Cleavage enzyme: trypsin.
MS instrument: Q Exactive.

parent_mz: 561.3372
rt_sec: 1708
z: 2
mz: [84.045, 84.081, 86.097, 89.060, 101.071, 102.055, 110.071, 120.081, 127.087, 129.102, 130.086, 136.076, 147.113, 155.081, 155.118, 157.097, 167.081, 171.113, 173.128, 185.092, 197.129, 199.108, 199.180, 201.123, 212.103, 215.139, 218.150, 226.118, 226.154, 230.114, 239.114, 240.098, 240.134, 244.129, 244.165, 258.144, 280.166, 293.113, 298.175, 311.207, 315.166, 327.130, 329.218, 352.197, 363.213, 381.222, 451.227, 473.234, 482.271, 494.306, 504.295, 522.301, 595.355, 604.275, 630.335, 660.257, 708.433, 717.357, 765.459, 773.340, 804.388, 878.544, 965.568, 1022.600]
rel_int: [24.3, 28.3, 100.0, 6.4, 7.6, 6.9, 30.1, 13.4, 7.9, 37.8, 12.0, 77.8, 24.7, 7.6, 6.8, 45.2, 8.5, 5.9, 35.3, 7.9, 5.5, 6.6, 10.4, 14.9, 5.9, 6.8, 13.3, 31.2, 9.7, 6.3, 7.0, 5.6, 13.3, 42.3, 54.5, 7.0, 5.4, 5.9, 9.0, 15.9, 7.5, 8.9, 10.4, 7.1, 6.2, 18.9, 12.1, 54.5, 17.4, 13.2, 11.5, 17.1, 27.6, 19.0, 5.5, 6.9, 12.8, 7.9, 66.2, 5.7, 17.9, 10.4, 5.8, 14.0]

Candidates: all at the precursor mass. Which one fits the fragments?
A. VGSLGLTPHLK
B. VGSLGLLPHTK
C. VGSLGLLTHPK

(C)
Matched b and y ions per candidate: 10 for A, 10 for B and 12 for C.

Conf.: near certain
Annotation: K-NH3 immonium at 84.08, L/I immonium at 86.10, H immonium at 110.07, a2 at 129.10, y1-NH3 at 130.09, y1 at 147.11, b2 at 157.10, internal-LG at 171.11, internal-SL-CO at 173.13, internal-LT-H2O at 197.13, internal-SL at 201.12, internal-LT at 215.14, b3-H2O at 226.12, y2-H2O at 226.15, internal-TH at 239.11, internal-GSL-H2O at 240.13, b3 at 244.13, y2 at 244.17, internal-GSL at 258.14, internal-GSLG at 315.17, internal-LTH at 352.20, y3-H2O at 363.21, y3 at 381.22, y4 at 482.27, y5 at 595.36, y6 at 708.43, y7 at 765.46, y8 at 878.54, y9 at 965.57, y10 at 1022.60
Probable second peptide in the scan: YGPSLMPGGDK (2+, m/z 561.27): y5 at 473.23, y6 at 604.28, y7 at 717.36, y8 at 804.39